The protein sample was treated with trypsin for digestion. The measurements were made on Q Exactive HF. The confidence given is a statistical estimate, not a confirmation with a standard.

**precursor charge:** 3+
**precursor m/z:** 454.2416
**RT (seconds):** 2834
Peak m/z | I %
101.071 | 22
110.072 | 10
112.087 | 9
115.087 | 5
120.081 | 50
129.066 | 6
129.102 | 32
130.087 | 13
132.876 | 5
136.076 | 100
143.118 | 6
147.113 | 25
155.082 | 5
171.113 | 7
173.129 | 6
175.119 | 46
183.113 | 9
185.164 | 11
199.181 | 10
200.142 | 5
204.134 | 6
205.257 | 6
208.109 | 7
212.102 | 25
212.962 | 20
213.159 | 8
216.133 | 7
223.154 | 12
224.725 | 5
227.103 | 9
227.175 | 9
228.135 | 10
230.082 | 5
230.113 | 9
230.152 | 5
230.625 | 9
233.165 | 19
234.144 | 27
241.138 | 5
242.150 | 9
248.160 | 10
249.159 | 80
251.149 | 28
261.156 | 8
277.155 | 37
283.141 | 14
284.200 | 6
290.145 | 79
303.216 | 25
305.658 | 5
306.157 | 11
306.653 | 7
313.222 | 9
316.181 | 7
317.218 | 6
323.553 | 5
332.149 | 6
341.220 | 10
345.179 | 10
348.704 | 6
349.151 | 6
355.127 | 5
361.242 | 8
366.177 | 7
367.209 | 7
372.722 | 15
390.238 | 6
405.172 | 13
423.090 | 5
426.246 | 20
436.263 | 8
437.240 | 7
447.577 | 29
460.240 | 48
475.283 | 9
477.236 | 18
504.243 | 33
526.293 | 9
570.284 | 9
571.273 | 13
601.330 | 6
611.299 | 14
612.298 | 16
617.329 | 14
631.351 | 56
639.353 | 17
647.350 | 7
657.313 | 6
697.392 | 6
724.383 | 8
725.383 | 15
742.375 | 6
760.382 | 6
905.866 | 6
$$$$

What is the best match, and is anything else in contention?
YLIPNATQPESK
Probability correct: 0.99
Lower-ranked matches: none

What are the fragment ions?
imm. Q = 101.071, y1-H2O = 129.102, y1-NH3 = 130.087, imm. Y = 136.076, y1 = 147.113, y2-H2O = 216.133, y4++ = 230.625, y2 = 234.144, a2 = 249.159, b2 = 277.155, internal PNA = 283.141, y6++ = 345.179, b3 = 390.238, y4 = 460.240, y9-H2O++ = 477.236, y5-H2O = 570.284, y5-NH3 = 571.273, b5 = 601.330, y7-H2O = 742.375, y7 = 760.382